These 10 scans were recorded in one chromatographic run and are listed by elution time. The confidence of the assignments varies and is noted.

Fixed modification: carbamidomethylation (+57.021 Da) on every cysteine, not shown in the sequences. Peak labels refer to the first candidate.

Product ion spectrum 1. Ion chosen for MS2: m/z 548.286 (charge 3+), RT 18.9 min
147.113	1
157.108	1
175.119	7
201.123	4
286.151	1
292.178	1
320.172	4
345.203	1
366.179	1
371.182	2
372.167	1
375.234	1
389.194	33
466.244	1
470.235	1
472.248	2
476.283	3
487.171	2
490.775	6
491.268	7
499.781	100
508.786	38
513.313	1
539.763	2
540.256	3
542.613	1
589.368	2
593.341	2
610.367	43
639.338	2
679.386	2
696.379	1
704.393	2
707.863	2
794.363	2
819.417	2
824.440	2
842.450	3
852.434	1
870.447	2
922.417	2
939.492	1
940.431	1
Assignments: 175.119 y1, 201.123 a2, 476.283 y4, 639.338 y11++, 589.368 y5, 704.393 y6, 472.248 y12+++, 922.417 b8-NH3, 819.417 y7, 707.863 y12++, 375.234 y3, 366.179 b3, 157.108 y1-H2O, 542.613 prec-NH3+++, 470.235 b8++
Possible peptides:
  DLHSKN(+0.98)KDDLTLSR: 85%
  none of these: 15%
Modified residues: deamidation on N6 | Theoretical neutral mass: 1641.8322 Da | Matched intensity: 11% | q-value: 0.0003 | Protein: Microtubule-associated protein 2 (Map2, P20357) | Residues: 673-686

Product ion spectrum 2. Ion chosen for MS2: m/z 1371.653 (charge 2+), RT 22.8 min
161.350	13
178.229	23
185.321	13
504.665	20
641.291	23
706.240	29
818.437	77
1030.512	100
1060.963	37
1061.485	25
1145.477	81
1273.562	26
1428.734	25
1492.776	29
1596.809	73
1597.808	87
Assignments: 1030.512 y9, 1597.808 y15 iso1, 1145.477 b11, 818.437 y7, 1596.809 y15, 706.240 b7, 1428.734 y13, 641.291 int. PDGENK
Possible peptides:
  GGDMSEEKPVDPAPTTVPDGENKKDK via the M+1 peak: 60%
  none of these: 40%

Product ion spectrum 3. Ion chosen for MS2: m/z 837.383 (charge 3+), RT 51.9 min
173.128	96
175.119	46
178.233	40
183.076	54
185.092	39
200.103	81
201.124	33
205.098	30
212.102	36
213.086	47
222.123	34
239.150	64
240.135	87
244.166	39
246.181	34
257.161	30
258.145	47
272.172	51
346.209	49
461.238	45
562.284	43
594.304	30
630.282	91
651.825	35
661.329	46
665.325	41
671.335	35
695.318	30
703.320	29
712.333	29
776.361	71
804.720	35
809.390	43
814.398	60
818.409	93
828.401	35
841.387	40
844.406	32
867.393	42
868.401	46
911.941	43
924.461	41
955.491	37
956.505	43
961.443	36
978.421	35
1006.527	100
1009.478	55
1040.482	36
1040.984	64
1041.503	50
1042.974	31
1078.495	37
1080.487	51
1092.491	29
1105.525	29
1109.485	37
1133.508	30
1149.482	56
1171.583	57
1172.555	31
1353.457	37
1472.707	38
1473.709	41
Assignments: 1006.527 y9, 818.409 y14-H3PO4++, 240.135 b2-NH3, 776.361 b7, 239.150 b2-H2O, 346.209 y3, 258.145 y2-NH3, 661.329 b6, 461.238 y4, 562.284 y5, 867.393 y14++, 1109.485 b19-NH3++, 257.161 b2, 703.320 b12-H3PO4++
Possible peptides:
  KQAFDADPCRFS(+79.97)PPHLTDAQK via the M+1 peak: 90%
Modified residues: phosphorylation on S12 | Theoretical neutral mass: 2508.1257 Da | Matched intensity: 27% | Protein: Rho GTPase-activating protein 20 (Arhgap20, Q6IFT4) | Residues: 817-837

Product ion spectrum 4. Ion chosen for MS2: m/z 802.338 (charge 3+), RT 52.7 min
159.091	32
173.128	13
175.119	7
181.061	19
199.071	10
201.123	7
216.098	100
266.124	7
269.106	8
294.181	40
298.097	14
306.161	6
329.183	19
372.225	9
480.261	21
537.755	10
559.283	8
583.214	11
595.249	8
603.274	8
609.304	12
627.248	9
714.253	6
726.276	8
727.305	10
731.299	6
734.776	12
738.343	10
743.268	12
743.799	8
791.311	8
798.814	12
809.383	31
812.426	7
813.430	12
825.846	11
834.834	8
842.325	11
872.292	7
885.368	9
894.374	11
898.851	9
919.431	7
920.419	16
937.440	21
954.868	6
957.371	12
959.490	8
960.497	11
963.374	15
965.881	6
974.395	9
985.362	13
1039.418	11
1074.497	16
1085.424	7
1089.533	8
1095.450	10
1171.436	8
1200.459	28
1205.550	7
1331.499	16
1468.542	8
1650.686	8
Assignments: 216.098 b2, 294.181 y2, 159.091 Imm-W, 809.383 y6, 1200.459 b10, 480.261 y3, 937.440 y7, 329.183 b3, 1074.497 y8, 1331.499 b11, 920.419 y7-NH3, 963.374 b16++, 298.097 int. CH, 734.776 b12++, 798.814 b13++, 957.371 b8, 609.304 y4, 894.374 y14++, 825.846 y13++, 738.343 y5, 1095.450 y17++, 537.755 y8++, 199.071 b2-NH3, 974.395 y15++, 885.368 y14-H2O++, 898.851 b15++, 269.106 int. MH, 726.276 b12-NH3++, 603.274 y9++, 1468.542 b12, 1650.686 y13, 919.431 y7-H2O, 266.124 int. HQ, 1205.550 y9, 1085.424 b9, 954.868 b16-NH3++, 965.881 y15-NH3++
Possible peptides:
  SQLECHSDQN(+0.98)MHQAEEWFK: 95%
Modified residues: deamidation on N10 | Theoretical neutral mass: 2403.9848 Da | Matched intensity: 70% | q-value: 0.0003 | Protein: Neurofilament medium polypeptide (Nefm, P08553) | Residues: 273-291

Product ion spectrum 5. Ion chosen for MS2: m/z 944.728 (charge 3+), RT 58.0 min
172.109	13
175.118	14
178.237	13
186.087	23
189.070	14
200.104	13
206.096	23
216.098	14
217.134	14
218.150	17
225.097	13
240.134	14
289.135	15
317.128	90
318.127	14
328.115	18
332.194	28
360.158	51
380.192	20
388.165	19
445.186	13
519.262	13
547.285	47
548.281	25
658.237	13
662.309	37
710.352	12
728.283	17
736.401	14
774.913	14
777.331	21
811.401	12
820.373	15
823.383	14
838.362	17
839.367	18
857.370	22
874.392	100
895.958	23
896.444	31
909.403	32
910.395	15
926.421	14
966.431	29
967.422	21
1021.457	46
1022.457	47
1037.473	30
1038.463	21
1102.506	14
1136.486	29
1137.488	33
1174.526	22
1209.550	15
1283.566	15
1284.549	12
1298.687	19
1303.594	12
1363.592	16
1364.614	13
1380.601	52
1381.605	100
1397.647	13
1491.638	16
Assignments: 1381.605 y12 iso1, 874.392 y8, 317.128 b3, 1380.601 y12, 360.158 int. PFD, 547.285 y5, 1022.457 y9 iso1, 1021.457 y9, 662.309 y6, 1137.488 b22-H3PO4++, 1136.486 y10, 332.194 y3, 186.087 int. GQ, 857.370 y8-NH3, 777.331 y7, 388.165 b4, 328.115 int. PDD, 218.150 y2, 1491.638 y13-NH3, 1363.592 y12-NH3, 289.135 a3, 1283.566 y11, 189.070 b2, 216.098 int. SQ, 225.097 int. SH, 200.104 int. QA, 445.186 b5, 172.109 int. QA-CO
Possible peptides:
  MGQAGST(+79.97)ISN(+0.98)SHAQPFDFPDDSQNAK via the M+1 peak: 40%
  MGQAGSTISNS(+79.97)HAQPFDFPDDSQNAK via the M+2 peak: 10%
  MGQAGST(+79.97)ISNSHAQPFDFPDDSQNAK via the M+2 peak: 10%
  MGQAGSTIS(+79.97)NSHAQPFDFPDDSQNAK via the M+2 peak: 10%
  none of these: 30%

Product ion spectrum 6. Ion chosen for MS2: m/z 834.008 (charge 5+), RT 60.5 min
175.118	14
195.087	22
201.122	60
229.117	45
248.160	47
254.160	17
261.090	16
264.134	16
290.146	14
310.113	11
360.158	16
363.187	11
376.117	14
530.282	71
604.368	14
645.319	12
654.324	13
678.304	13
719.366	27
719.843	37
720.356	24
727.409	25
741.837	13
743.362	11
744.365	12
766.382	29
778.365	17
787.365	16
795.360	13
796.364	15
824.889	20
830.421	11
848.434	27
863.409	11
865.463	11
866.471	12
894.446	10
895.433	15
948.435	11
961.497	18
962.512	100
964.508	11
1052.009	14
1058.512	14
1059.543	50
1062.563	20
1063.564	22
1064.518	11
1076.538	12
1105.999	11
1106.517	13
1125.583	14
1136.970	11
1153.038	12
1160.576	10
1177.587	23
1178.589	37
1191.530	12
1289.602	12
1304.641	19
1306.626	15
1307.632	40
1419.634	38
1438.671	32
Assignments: 962.512 y8, 530.282 y9++, 1059.543 y9, 1438.671 b28-H2O++, 766.382 y6, 848.434 y7-NH3, 1304.641 y37+++, 778.365 b15-H3PO4++, 254.160 b2, 360.158 b9+++, 175.118 y1, 678.304 b13-H3PO4++, 866.471 y7 iso1, 363.187 b6-H3PO4++, 865.463 y7
Possible peptides:
  RPHHS(+79.97)QPASACGSLSPASQTSPPSPPPPLVPPVPEDLHR via the M+1 peak: 35%
  RPHHSQPAS(+79.97)ACGSLSPASQTSPPSPPPPLVPPVPEDLHR via the M+1 peak: 30%
  RPHHSQPASACGS(+79.97)LSPASQTSPPSPPPPLVPPVPEDLHR via the M+1 peak: 10%
  none of these: 25%

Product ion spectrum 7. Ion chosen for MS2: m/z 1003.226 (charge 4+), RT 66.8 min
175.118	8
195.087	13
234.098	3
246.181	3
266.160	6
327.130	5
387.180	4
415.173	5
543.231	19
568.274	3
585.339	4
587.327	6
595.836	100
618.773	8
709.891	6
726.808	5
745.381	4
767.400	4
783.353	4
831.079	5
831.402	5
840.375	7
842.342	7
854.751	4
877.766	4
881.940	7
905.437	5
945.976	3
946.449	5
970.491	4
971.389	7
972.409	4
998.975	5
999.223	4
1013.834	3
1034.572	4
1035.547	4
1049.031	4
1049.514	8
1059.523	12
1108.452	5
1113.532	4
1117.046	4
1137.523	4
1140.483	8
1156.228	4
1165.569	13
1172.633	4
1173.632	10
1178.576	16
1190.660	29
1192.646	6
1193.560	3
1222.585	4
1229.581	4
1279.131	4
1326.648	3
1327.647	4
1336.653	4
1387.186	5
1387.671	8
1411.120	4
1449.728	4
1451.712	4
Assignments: 595.836 y10++, 1190.660 y10, 543.231 b5, 195.087 b2, 1165.569 y21++, 1059.523 y19++, 1173.632 y10-NH3, 618.773 b11++, 175.118 y1, 842.342 b8, 840.375 b15++, 881.940 y16++, 971.389 b9, 266.160 int. HK, 587.327 y5-NH3, 709.891 y12++, 1387.186 y25++, 415.173 b4, 327.130 int. NPD, 726.808 b13++, 1108.452 b10, 767.400 y13++, 1327.647 y24-H2O++, 1172.633 y10-H2O, 1222.585 y22++, 1336.653 y24++, 783.353 b14++, 1156.228 y31+++, 1279.131 y23++, 1117.046 y20++, 387.180 a4, 234.098 b3-H2O, 945.976 y17++, 568.274 int. PDNLQ
Possible peptides:
  HGGYQPSDEHKTDLNPDNLQGGDDLDPNYVLSSRVR via the M+1 peak: 99%
Modified residues: none | Theoretical neutral mass: 4007.8634 Da | Matched intensity: 69% | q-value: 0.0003 | Protein: Creatine kinase B-type (Ckb, Q04447) | Residues: 97-132

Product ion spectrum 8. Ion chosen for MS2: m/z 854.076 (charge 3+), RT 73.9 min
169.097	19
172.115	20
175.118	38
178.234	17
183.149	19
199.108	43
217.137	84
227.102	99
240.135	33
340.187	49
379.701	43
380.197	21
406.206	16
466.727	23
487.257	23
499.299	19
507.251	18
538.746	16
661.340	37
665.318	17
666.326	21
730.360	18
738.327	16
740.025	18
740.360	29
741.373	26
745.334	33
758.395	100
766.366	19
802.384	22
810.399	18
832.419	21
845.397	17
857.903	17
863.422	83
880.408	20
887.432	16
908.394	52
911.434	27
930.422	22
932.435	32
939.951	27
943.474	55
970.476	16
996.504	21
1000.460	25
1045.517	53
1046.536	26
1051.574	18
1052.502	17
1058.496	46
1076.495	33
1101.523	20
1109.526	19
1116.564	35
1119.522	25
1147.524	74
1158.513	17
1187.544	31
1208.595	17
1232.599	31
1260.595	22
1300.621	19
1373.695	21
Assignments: 758.395 y6, 1147.524 b11, 943.474 y8, 908.394 b8, 1058.496 y9, 379.701 y6++, 175.118 y1, 661.340 y5, 240.135 int. PAA, 1076.495 b10, 745.334 b7, 1187.544 y10, 741.373 y6-NH3, 1119.522 a11, 1260.595 b12, 1373.695 b13, 1300.621 y11, 538.746 b10++
Possible peptides:
  DRPSSAMYPAAILEN(+0.98)GQPPNFQR: 98%
Modified residues: deamidation on N15 | Theoretical neutral mass: 2559.2176 Da | Matched intensity: 36% | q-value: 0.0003 | Protein: Dedicator of cytokinesis protein 3 (Dock3, Q8CIQ7) | Residues: 1785-1807

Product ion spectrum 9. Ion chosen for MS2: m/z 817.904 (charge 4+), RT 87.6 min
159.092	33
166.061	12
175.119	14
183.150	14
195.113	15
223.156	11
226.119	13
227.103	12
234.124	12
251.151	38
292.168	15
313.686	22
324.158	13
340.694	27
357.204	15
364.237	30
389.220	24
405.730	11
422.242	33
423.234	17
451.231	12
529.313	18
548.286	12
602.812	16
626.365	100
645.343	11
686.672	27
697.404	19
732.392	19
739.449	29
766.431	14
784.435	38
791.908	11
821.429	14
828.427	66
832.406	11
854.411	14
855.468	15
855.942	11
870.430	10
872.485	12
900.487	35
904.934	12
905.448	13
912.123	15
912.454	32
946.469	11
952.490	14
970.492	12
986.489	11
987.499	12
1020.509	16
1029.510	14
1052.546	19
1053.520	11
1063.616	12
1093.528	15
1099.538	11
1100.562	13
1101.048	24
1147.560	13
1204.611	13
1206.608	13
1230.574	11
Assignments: 626.365 b6, 784.435 y8, 159.092 Imm-W, 739.449 b7, 340.694 y7-NH3++, 313.686 b6++, 697.404 y7, 529.313 y5, 175.119 y1, 821.429 b15-H3PO4++, 766.431 y8-H2O, 1063.616 b10, 904.934 b16-H2O++, 870.430 b15++
Possible peptides:
  RELAGVLPQVHGS(+79.97)WESLNEDWSAPPASVR via the M+1 peak: 80%
  RELAGVLPQVHGS(+79.97)WESLN(+0.98)EDWSAPPASVR: 10%
  none of these: 10%
Protein: CDC42 effector protein 1 (Cdc42ep1, A0A0R4J0S1) | Residues: 356-384

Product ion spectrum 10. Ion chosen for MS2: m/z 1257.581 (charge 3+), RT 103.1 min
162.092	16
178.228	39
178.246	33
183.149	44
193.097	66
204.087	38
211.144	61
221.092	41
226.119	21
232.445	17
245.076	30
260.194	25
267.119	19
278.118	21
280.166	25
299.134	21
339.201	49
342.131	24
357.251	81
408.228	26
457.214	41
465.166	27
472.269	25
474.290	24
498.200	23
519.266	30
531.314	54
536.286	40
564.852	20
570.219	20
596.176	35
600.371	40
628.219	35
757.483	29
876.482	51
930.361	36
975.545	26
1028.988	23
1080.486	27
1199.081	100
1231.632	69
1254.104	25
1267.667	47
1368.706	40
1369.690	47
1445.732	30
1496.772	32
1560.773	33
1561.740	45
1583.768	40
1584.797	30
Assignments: 1199.081 y20++, 357.251 y3, 193.097 a2, 876.482 y7, 339.201 int. PLQ, 1267.667 y10, 221.092 b2, 457.214 int. PLMD, 600.371 y5, 1368.706 y11, 1583.768 y13, 628.219 b5, 1496.772 y12, 465.166 b4, 975.545 y8, 1254.104 y21-H2O++, 472.269 y4, 260.194 y2
Possible peptides:
  GYEDYLQS(+79.97)PLQPLMDN(+0.98)LESQTYEVFEKDPIK: 75%
  GYEDYLQS(+79.97)PLQPLMDNLESQTYEVFEKDPIK via the M+1 peak: 10%
  none of these: 15%
Protein: Protein arginine N-methyltransferase 5 (Prmt5, Q8CIG8) | Residues: 303-333

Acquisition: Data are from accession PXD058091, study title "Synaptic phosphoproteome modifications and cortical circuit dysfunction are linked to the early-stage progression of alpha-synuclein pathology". The sample under study is from Mus musculus. Sample conditions: strain: C57; material: sensorimotor cortex homogenate; treatment: alpha-synuclein preformed fibrils; time: 3 months post-injection; extract: phosphopeptide enrichment (PolyMAC). Enzyme used for proteolysis: trypsin. For these measurements the instrument was Orbitrap Fusion Lumos and fragmentation was done by HCD.